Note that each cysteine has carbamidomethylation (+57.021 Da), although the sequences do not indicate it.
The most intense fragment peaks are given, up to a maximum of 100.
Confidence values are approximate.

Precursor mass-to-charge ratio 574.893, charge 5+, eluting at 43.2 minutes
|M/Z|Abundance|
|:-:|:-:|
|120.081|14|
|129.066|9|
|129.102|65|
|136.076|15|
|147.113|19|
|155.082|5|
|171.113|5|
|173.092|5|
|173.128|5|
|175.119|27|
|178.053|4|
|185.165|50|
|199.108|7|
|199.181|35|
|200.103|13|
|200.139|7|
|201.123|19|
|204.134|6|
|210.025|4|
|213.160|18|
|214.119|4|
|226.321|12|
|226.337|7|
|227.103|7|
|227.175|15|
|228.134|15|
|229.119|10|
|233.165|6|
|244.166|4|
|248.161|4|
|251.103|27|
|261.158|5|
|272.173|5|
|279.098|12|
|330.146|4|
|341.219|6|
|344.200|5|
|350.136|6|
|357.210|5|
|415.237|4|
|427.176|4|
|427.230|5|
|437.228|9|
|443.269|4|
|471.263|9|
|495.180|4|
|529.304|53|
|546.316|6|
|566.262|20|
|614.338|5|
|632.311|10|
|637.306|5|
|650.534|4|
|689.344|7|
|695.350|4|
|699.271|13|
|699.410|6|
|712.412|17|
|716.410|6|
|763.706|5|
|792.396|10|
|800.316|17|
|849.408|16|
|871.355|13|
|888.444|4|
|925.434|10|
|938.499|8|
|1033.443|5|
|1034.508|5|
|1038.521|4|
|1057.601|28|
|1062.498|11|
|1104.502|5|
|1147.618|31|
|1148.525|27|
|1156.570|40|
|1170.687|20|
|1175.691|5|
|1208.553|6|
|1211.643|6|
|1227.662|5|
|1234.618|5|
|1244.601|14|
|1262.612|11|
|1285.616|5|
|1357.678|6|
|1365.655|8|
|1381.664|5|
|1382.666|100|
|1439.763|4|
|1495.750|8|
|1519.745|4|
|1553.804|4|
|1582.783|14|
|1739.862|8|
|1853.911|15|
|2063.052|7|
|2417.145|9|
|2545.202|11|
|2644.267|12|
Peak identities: [(175.119, "y1"), (614.338, "y5"), (1156.570, "y10"), (1285.616, "y11"), (1382.666, "y12"), (1495.750, "y13"), (1582.783, "y14"), (2417.145, "y21"), (2545.202, "y22"), (2644.267, "y23"), (227.175, "b2"), (1357.678, "b12-H2O"), (199.181, "a2"), (341.219, "int(LVQ)")]
Likeliest peptide: ILVQEDRAPEHSIPEPTQTDRAPDR, fairly confident
Modified residues: none
Elemental formula: C121H196N38O43
Intensity explained: 24%
Order not shown by the fragments: E5-H11, P16-D20, R21-D24
Further peaks fit a co-eluting peptide: LVEVNGENVEKETHQQVVSR [z=4] - b2 213.160, y10 1211.643, y12 1439.763, y13 1553.804, y15 1739.862, y16 1853.911

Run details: Sample species: Rattus norvegicus. Enzyme: trypsin. Analysis was carried out on Orbitrap Exploris 480.